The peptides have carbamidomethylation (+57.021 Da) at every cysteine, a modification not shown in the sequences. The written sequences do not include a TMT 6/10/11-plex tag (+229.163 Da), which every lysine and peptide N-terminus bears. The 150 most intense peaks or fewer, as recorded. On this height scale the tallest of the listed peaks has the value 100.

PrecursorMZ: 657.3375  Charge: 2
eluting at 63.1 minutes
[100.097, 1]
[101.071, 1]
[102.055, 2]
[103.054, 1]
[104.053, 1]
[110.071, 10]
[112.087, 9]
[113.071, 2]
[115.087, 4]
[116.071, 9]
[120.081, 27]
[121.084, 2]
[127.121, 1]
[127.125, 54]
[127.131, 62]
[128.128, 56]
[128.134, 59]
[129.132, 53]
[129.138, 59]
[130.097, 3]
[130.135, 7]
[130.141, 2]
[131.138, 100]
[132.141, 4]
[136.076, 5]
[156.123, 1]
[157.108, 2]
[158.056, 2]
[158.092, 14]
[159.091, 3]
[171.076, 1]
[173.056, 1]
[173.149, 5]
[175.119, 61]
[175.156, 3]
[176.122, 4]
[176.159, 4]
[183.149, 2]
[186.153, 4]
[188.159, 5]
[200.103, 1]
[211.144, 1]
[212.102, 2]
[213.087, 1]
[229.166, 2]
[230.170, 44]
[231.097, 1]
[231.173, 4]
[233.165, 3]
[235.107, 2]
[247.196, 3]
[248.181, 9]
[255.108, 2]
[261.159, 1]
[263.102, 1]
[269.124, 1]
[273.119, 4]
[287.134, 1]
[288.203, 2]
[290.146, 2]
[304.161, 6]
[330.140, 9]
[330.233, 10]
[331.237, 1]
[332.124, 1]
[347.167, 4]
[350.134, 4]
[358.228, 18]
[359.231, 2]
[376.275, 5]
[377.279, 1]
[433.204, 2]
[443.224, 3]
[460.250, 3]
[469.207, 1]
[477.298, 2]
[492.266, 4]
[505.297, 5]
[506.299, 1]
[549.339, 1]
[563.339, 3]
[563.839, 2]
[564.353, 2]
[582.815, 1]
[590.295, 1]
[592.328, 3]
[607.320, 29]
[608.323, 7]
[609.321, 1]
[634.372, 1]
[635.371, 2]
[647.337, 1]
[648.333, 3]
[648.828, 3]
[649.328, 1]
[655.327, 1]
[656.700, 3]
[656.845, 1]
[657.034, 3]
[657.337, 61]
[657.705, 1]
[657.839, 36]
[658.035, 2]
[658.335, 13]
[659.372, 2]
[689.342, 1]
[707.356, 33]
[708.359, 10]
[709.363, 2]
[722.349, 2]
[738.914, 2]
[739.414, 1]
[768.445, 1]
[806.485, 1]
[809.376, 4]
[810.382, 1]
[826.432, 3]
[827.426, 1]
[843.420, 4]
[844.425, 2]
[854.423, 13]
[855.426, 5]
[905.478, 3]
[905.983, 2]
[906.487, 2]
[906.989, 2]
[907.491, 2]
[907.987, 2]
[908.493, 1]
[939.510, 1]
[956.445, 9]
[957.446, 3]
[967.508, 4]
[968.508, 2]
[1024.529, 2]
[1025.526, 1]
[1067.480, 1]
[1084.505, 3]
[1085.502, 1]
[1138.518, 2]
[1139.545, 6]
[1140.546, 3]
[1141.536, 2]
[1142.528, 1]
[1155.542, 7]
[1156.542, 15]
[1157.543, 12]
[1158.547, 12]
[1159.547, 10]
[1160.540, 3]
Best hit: QFSDFLGDR [almost certain, 99%]
Error: -0.8 ppm | Bond coverage: 8 of 8
Peak assignments:
reporter ion: 131.138
reporter ion: 127.131
precursor²⁺: 657.337
y1: 175.119
reporter ion: 128.134
reporter ion: 129.138
reporter ion: 128.128
reporter ion: 127.125
reporter ion: 129.132
tag ion: 230.170
precursor²⁺ M+1: 657.839
b4: 707.356
y5: 607.320
imm(F): 120.081
b1: 358.228
y1-NH3: 158.092
b5: 854.423
precursor²⁺ M+2: 658.335
b4 M+1: 708.359
a1: 330.233
y3-NH3: 330.140
y8: 956.445
imm(R-NH3): 112.087
reporter ion: 130.135
y5 M+1: 608.323
y5²⁺: 304.161
b8: 1139.545
b2: 505.297
b5 M+1: 855.426
y2-NH3: 273.119
y7: 809.376
y3: 347.167
reporter ion M+1: 132.141
internal FSD: 350.134
y1 M+1: 176.122
b6: 967.508
tag ion M+1: 231.173
y8 M+1: 957.446
b8 M+1: 1140.546
b3: 592.328
precursor-NH3²⁺: 648.828
precursor-H2O²⁺: 648.333
internal FL-CO: 233.165
y4: 460.250
a5: 826.432
y4-NH3: 443.224
reporter ion: 130.141
b1 M+1: 359.231
imm(F) M+1: 121.084
b7: 1024.529
a2: 477.298
b6 M+1: 968.508
y1-H2O: 157.108
b4 M+2: 709.363
y2: 290.146
y6: 722.349
internal FS: 235.107
precursor-NH3²⁺ M+1: 649.328
y5-NH3: 590.295
y7 M+1: 810.382
a6: 939.510
internal FL: 261.159
b2 M+1: 506.299
internal DF: 263.102
internal FSD-H2O: 332.124
b4-H2O: 689.342
reporter ion: 127.121
internal GD: 173.056
imm(Q): 101.071
b7 M+1: 1025.526
a1 M+1: 331.237
y5 M+2: 609.321

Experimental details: The sample was prepared from Oreochromis niloticus niloticus. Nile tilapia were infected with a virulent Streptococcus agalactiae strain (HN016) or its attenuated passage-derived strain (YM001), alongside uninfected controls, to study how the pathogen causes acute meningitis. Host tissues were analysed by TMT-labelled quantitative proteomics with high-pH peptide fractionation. Experimental condition: fraction: 10. Proteins were proteolysed with trypsin. Recorded with HCD fragmentation (instrument: Q Exactive).